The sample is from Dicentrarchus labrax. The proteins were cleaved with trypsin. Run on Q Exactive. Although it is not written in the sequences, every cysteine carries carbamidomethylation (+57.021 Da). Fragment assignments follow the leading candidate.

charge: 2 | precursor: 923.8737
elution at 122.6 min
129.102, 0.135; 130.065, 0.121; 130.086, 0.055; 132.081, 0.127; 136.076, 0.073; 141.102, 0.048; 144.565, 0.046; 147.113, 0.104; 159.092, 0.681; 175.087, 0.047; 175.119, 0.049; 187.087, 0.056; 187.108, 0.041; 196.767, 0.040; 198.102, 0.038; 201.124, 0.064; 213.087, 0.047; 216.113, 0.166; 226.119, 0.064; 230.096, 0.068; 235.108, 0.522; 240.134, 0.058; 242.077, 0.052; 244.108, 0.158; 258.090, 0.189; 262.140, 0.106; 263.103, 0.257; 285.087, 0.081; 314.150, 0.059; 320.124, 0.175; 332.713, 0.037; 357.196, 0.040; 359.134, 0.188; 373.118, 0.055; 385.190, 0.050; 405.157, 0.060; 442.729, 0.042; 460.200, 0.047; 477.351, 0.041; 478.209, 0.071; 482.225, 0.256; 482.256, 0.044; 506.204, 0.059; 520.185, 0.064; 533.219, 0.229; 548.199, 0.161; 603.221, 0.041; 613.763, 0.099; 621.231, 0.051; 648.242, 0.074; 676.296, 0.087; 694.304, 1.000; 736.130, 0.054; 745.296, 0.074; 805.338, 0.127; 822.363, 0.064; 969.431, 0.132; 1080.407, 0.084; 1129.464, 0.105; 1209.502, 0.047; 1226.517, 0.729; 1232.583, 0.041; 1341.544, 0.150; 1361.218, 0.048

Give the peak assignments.
y1 (147.113) | y2 (262.140) | y4 (482.225) | y6 (694.304) | y7 (822.363) | y8 (969.431) | y9 (1129.464) | y10 (1226.517) | y10++ (613.763) | y11 (1341.544) | b2 (263.103) | b3 (320.124) | b4 (506.204) | b5 (621.231) | y1-H2O (129.102) | y1-NH3 (130.086) | y6-H2O (676.296) | y7-NH3 (805.338) | b5-H2O (603.221) | a2 (235.108) | a4 (478.209) | internal DP (213.087) | internal GW-CO (216.113) | internal QP (226.119) | internal PC-CO (230.096) | internal GW (244.108) | internal PC (258.090) | internal GWD (359.134) | internal DPC (373.118) | internal PCF (405.157) | internal DPCF (520.185) | internal PCFQ (533.219) | internal PDGYD (548.199) | internal PCFQPD (745.296) | imm(Y) (136.076) | imm(W) (159.092)

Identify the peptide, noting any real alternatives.
DFGWDPCFQPDGYDK
Reliability: 0.99